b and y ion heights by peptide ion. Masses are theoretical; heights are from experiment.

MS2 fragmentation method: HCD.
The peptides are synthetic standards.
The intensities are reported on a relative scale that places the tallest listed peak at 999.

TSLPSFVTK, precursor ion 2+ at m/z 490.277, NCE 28
147.1128 14 y1
189.0870 214 b2
248.1605 38 y2
291.1683 1 y5^2
302.1711 15 b3
339.6947 205 y6^2
347.2289 30 y3
396.2367 105 y7^2
399.2238 2 b4
494.2973 27 y4
581.3293 60 y5
678.3821 999 y6
732.3926 1 b7
791.4662 168 y7
878.4982 51 y8

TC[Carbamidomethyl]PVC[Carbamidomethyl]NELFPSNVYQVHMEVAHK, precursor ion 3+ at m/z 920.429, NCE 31
147.1128 166 y1
262.0856 863 b2
284.1717 285 y2
355.2088 200 y3
454.2773 167 y4
458.2068 106 b4
583.3198 112 y5
714.3604 487 y6
727.8641 79 y12^2
771.3801 122 y13^2
819.9065 999 y14^2
851.4193 579 y7
893.4407 516 y15^2
950.4877 473 y8
1014.5040 91 y17^2
1078.5463 322 y9
1241.6095 373 y10
1340.6780 82 y11
1638.8057 565 y14
1785.8741 132 y15
1898.9581 118 y16

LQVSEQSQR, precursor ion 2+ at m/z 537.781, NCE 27
175.1190 28 y1
242.1499 999 b2
259.6377 1 y4^2
303.1775 18 y2
324.1590 2 y5^2
341.2183 156 b3
367.6750 16 y6^2
390.2096 69 y3
417.2092 28 y7^2
428.2504 17 b4
481.2385 80 y8^2
518.2681 95 y4
557.2930 8 b5
647.3107 84 y5
685.3515 6 b6
734.3428 563 y6
772.3835 3 b7
833.4112 912 y7
900.4421 2 b8
961.4697 20 y8

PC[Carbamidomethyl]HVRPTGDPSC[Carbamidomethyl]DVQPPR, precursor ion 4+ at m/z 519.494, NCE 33
175.1190 297 y1
185.1159 88 y3^2
258.0907 125 b2
272.1717 133 y2
340.8275 26 b9^3
369.2245 999 y3
373.1784 23 b10^3
395.1496 51 b3
402.1891 47 b11^3
494.2180 21 b4
497.2831 621 y4
510.7376 867 b9^2
596.3515 144 y5
602.7800 253 b11^2
650.3192 91 b5
664.7986 28 y12^2
682.7953 68 b12^2
711.3784 192 y6
713.3250 60 y13^2
740.3088 773 b13^2
789.8430 76 b14^2
848.4196 19 b7
871.4091 69 y7
905.4410 22 b8
1020.4680 251 b9